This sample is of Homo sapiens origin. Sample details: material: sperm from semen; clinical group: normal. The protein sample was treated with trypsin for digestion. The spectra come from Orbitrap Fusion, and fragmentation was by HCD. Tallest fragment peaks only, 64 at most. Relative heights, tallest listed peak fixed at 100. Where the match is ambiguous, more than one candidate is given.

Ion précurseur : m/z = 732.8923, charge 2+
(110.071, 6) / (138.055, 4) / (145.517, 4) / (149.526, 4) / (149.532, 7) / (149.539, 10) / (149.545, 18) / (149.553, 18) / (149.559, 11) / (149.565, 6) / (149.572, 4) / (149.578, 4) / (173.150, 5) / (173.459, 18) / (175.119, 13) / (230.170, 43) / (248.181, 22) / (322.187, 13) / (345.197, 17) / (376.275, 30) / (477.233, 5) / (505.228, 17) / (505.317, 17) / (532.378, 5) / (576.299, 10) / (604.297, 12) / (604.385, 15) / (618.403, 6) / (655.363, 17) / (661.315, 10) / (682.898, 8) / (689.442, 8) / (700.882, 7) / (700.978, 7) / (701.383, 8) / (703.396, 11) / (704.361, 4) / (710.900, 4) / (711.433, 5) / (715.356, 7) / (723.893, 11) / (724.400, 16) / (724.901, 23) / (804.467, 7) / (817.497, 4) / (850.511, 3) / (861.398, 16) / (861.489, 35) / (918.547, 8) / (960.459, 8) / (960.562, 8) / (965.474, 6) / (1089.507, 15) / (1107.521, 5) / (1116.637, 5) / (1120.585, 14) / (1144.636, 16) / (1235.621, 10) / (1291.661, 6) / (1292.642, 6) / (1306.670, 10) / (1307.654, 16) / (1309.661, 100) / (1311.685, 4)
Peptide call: [+229.1629]-DC[+57.0215]VGAEVEK[+229.1629] 99%
PTMs: a TMT 6/10/11-plex tag on the N-terminus, carbamidomethylation on C2 and a TMT 6/10/11-plex tag on K9
Formula: C56[13C]8H107N13[15N]2O21S
Precursor mass error: +0.3 ppm
Bonds covered: 7 of 8
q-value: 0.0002
From protein: Phosphoglycerate kinase 2 (PGK2, P07205)
Position in protein: 98-106
Taxon: Homo sapiens
Precursor neutral mass: 1463.770 Da
Order not fixed by the main ion series: A5-E6
Peak annotations: 230.170 cleaved tag, 345.197 b1, 376.275 y1, 477.233 a2, 505.228 b2, 505.317 y2, 576.299 a3, 604.297 b3, 604.385 y3, 661.315 b4, 723.893 precursor-H2O++, 724.400 precursor-H2O++ iso1, 724.901 precursor-H2O++ iso2, 804.467 y5, 861.398 b6, 861.489 y6, 960.459 b7, 960.562 y7, 1089.507 b8, 1120.585 y8